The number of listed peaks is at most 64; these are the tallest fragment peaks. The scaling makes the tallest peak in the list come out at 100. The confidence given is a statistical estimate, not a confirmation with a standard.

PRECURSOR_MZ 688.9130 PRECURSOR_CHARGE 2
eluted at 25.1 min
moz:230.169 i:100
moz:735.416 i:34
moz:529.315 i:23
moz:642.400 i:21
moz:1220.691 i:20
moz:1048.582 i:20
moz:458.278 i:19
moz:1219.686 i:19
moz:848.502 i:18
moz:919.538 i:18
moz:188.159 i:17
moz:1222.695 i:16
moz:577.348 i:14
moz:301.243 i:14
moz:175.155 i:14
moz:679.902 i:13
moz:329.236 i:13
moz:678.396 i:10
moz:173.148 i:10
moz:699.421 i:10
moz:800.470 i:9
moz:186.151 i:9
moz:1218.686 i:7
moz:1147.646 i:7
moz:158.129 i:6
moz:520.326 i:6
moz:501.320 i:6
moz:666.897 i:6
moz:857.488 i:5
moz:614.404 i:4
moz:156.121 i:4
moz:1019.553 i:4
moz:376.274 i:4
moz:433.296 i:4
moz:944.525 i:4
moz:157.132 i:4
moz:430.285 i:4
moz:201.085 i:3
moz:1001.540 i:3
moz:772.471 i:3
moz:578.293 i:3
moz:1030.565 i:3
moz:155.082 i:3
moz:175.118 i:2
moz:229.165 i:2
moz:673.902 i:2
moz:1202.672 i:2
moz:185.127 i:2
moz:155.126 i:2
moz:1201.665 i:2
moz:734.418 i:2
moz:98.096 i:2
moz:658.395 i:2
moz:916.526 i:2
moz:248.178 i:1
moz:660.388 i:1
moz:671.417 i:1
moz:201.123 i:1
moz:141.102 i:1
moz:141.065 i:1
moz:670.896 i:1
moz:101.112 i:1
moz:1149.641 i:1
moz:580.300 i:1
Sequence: [+229.1629]-VEALGTGSGK[+229.1629]
Match probability: 99%
Could also be: -
Molecular formula: C54[13C]8H107N13[15N]2O19
Mass error: +2.7 ppm
Peak annotations:
moz:230.169 i:100 id:tag ion
moz:735.416 i:34 id:y6
moz:529.315 i:23 id:b3
moz:642.400 i:21 id:b4
moz:1220.691 i:20 id:?
moz:1048.582 i:20 id:y9
moz:458.278 i:19 id:b2
moz:1219.686 i:19 id:?
moz:848.502 i:18 id:y7
moz:919.538 i:18 id:y8
moz:188.159 i:17 id:?
moz:1222.695 i:16 id:?
moz:577.348 i:14 id:y4
moz:301.243 i:14 id:a1
moz:175.155 i:14 id:?
moz:679.902 i:13 id:parent-H2O++
moz:329.236 i:13 id:b1
moz:678.396 i:10 id:y5
moz:173.148 i:10 id:?
moz:699.421 i:10 id:b5
moz:800.470 i:9 id:b6
moz:186.151 i:9 id:?
moz:1218.686 i:7 id:?
moz:1147.646 i:7 id:?
moz:158.129 i:6 id:?
moz:520.326 i:6 id:y3
moz:501.320 i:6 id:a3
moz:666.897 i:6 id:?
moz:857.488 i:5 id:b7
moz:614.404 i:4 id:a4
moz:156.121 i:4 id:?
moz:1019.553 i:4 id:?
moz:376.274 i:4 id:y1
moz:433.296 i:4 id:y2
moz:944.525 i:4 id:b8
moz:157.132 i:4 id:int(AL-CO)
moz:430.285 i:4 id:a2
moz:201.085 i:3 id:int(EA)
moz:1001.540 i:3 id:b9
moz:772.471 i:3 id:a6
moz:578.293 i:3 id:?
moz:1030.565 i:3 id:y9-H2O
moz:155.082 i:3 id:?
moz:175.118 i:2 id:?
moz:229.165 i:2 id:?
moz:673.902 i:2 id:?
moz:1202.672 i:2 id:?
moz:185.127 i:2 id:int(AL)
moz:155.126 i:2 id:?
moz:1201.665 i:2 id:?
moz:734.418 i:2 id:?
moz:98.096 i:2 id:?
moz:658.395 i:2 id:?
moz:916.526 i:2 id:a8
moz:248.178 i:1 id:?
moz:660.388 i:1 id:y5-H2O
moz:671.417 i:1 id:?
moz:201.123 i:1 id:?
moz:141.102 i:1 id:?
moz:141.065 i:1 id:?
moz:670.896 i:1 id:?
moz:101.112 i:1 id:?
moz:1149.641 i:1 id:?
moz:580.300 i:1 id:?

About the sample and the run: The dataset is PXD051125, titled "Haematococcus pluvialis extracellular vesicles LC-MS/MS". The study profiles the proteins of extracellular vesicles isolated from the culture medium of the microalga Haematococcus pluvialis at three growth stages (green vegetative motile, green nonmotile, red nonmotile cyst), grown under high light and sodium acetate stress. Two biological replicates per stage were TMT-labelled, pooled, and fractionated by HPLC before LC-MS/MS. Conditions of this sample: organism: Haematococcus pluvialis; material: extracellular vesicles from culture medium; treatment: high light (350 µmol/m2/s) and sodium acetate (45 mM) stress; extract: exosome protein extraction kit, tryptic peptides; method: TMT labelling, HPLC fractionation, LC-MS/MS. Proteolysis was carried out with trypsin.